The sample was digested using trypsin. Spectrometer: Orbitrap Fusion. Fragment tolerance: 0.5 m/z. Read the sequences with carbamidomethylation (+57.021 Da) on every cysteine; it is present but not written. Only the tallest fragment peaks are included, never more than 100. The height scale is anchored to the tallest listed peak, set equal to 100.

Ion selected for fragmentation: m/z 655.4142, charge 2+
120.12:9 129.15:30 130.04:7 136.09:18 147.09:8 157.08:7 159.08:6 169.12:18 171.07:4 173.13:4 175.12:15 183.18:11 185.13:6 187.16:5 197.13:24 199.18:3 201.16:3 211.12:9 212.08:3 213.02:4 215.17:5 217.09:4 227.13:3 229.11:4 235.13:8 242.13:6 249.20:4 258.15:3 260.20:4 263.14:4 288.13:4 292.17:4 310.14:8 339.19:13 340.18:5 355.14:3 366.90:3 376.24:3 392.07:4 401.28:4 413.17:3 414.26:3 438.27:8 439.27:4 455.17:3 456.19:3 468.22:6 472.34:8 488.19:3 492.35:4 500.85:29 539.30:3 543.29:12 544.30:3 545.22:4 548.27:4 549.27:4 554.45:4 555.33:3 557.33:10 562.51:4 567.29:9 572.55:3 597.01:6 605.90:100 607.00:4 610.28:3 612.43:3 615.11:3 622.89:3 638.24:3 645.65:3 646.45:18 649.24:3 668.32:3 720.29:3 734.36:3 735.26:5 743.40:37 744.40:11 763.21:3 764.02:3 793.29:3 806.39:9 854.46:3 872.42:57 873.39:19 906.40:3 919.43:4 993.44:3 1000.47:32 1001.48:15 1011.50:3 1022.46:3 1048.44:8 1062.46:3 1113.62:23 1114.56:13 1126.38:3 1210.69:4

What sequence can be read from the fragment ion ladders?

For precursor m/z 655.4142 and charge 2+: neutral mass 1308.814 Da.

y series | from C-terminus | start H2O + H+ (19.018):
y1 175.12: +156.10 = R
y2 288.13: +113.01 = L/I
y3 401.28: +113.15 = L/I
y4 472.34: +71.06 = A
y5 543.29: +70.95 = A
y7 743.40: +200.11 = possibly A + E, or L/I + S, or T + V (order not shown)
y8 872.42: +129.02 = E
y9 1000.47: +128.05 = K/Q
y10 1113.62: +113.15 = L/I
y11 1210.69: +97.07 = P
Remaining mass between the last y ion and MH+: 99.13 = V

b series, reading in from the N-terminus, initial value a proton (1.007):
b2 197.13: +196.12 = possibly P + V (order not shown)
b3 310.14: +113.01 = L/I
b4 438.27: +128.13 = K/Q
b5 567.29: +129.02 = E
b ion 1022.46: +455.17 = an unread stretch
Spacing between the final b ion and MH+ minus water: 269.35 = possibly L/I + R (order not shown)

That gives VPL(K/Q)E[gap 200.11]AALLR; these steps do not settle the rest. Read L as L or I.

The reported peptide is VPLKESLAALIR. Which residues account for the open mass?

200.11 = SL (calculated 200.116)
Peptide mass: 1308.813 Da (calculated).

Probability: 99%
Peaks accounted for:
- y11++, 605.90
- y8, 872.42
- y7, 743.40
- y9, 1000.47
- y9++, 500.85
- b2, 197.13
- y10, 1113.62
- y8 iso1, 873.39
- a2, 169.12
- prec-H2O++, 646.45
- y9 iso1, 1001.48
- y1, 175.12
- y10 iso1, 1114.56
- y5, 543.29
- y7 iso1, 744.40
- y10++, 557.33
- b5, 567.29
- b3, 310.14
- b4, 438.27
- y4, 472.34
- y1-H2O, 157.08
- y2, 288.13
- b5-H2O, 549.27
- y11, 1210.69
- y3, 401.28
- b3-H2O, 292.17
- a5, 539.30
- y8-H2O, 854.46
- b10, 1022.46
- y5 iso1, 544.30